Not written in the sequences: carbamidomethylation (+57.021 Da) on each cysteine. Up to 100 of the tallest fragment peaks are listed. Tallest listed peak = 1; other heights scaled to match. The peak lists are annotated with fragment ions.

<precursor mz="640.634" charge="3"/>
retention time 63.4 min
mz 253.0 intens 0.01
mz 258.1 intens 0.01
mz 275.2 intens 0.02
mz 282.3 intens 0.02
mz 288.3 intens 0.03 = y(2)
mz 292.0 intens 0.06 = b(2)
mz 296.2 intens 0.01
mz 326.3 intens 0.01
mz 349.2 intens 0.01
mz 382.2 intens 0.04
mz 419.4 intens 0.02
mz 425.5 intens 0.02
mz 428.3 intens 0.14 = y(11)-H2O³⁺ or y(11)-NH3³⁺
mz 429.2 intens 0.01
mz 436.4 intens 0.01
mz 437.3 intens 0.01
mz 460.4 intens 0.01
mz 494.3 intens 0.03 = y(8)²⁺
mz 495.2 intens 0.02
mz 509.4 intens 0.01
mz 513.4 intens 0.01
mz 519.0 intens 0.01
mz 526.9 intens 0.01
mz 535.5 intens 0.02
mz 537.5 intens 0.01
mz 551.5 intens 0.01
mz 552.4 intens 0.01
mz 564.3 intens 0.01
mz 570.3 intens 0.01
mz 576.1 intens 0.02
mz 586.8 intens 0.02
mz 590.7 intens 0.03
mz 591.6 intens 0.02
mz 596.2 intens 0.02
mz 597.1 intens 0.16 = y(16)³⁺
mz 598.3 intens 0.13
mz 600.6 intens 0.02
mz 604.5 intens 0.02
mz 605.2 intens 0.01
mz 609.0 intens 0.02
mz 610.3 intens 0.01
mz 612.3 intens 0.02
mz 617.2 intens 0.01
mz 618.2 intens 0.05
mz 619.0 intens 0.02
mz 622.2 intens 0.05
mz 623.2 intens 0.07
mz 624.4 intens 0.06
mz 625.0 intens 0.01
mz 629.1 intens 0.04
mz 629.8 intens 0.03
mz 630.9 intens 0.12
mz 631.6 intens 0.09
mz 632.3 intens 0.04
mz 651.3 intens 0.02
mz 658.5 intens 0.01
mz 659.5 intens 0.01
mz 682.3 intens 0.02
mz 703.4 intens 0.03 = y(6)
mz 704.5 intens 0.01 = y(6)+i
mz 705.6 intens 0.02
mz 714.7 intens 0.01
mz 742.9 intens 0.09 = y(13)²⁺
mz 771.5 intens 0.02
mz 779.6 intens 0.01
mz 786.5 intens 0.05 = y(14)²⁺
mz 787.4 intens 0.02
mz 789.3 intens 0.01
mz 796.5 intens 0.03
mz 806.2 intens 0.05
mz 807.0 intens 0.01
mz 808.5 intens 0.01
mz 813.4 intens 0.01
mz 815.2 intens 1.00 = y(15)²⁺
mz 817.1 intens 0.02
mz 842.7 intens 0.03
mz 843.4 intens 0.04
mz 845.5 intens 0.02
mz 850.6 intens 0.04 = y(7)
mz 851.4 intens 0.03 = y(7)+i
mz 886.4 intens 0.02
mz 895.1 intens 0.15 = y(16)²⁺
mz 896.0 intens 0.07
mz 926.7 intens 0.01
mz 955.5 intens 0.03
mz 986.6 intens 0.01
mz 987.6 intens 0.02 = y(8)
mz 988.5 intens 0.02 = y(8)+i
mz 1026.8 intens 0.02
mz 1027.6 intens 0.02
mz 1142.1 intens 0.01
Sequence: MCGSGQQAIHFASQEIR - secure
Backbone bonds with an ion: 8 of 16
Measured neutral mass: 1918.880 Da
Residues whose order the peaks leave open: G5-I9, A12-E15, I16-R17

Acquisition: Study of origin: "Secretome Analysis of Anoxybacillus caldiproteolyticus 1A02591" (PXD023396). Sample species: Thermaerobacillus caldiproteolyticus. The peptides result from digestion with trypsin. Spectra were recorded on LTQ Orbitrap Elite using CID fragmentation. Fragment m/z values are accurate only to about 0.5.